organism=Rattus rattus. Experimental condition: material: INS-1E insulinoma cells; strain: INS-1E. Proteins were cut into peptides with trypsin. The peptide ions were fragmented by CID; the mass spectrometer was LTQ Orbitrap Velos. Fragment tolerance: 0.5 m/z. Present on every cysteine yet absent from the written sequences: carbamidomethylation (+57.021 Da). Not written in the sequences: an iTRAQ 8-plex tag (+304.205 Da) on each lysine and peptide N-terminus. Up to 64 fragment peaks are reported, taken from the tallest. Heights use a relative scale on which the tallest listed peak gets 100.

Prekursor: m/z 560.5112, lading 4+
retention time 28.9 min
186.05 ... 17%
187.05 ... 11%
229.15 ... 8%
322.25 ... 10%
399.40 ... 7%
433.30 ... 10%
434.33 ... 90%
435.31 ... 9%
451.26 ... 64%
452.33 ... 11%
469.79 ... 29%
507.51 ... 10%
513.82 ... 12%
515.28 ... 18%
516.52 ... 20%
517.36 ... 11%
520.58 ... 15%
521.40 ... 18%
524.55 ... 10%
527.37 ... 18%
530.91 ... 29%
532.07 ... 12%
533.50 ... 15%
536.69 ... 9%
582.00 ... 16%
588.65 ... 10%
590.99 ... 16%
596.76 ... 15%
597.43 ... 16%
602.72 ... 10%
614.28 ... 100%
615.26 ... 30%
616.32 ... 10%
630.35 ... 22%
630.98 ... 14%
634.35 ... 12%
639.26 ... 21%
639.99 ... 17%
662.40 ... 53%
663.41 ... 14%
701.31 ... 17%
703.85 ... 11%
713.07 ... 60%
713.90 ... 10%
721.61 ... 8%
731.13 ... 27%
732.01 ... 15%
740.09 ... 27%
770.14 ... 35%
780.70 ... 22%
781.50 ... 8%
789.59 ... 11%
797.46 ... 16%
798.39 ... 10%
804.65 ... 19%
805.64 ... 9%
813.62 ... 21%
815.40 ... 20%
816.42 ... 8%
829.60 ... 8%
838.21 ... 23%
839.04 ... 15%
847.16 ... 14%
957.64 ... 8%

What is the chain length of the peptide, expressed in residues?
The peptide is 16 residues long.

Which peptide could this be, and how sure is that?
{"EIDVDRSGTM(+15.99)NSYEM(+15.99)R": 0.99}

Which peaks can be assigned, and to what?
614.28 [y4]; 434.33 [b1]; 451.26 [y3]; 713.07 [b10++]; 662.40 [b3]; 770.14 [b11++]; 615.26 [y4 iso1]; 740.09 [y12++]; 813.62 [b12++]; 815.40 [y6]; 701.31 [y5]; 847.16 [y14++]; 663.41 [b3 iso1]; 789.59 [y13++]; 452.33 [y3 iso1]; 322.25 [y2]; 435.31 [b1 iso1]; 816.42 [y6 iso1]; 399.40 [y6-H2O++]

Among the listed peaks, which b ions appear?
b1, b3, b10, b11 and b12.

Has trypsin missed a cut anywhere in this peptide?
1 (after R6).